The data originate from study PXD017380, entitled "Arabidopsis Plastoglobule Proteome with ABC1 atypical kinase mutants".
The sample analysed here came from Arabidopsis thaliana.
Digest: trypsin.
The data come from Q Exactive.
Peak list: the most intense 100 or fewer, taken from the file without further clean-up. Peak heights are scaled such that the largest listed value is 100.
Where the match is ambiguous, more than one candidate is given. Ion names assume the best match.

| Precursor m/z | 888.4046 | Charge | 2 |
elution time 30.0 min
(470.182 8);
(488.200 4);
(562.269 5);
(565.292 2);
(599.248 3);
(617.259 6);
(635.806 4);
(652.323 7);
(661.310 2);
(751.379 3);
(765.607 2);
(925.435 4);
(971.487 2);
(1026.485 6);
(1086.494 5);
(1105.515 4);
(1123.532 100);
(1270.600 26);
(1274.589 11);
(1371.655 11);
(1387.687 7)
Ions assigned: 488.200 is b5-H2O | 562.269 is y10 2+ | 565.292 is y5 | 635.806 is y11 2+ | 652.323 is y6 | 751.379 is y7 | 925.435 is y8 | 1026.485 is y9 | 1105.515 is y10-H2O | 1123.532 is y10 | 1270.600 is y11 | 1371.655 is y12
Match: DSTTTFPTC(pam)VSSETTK
ID confidence: 90%
Precursor mass error: +0.9 ppm | Explained intensity: 79% | Cleavages seen: 8 of 15 | Precursor neutral mass: 1774.795 Da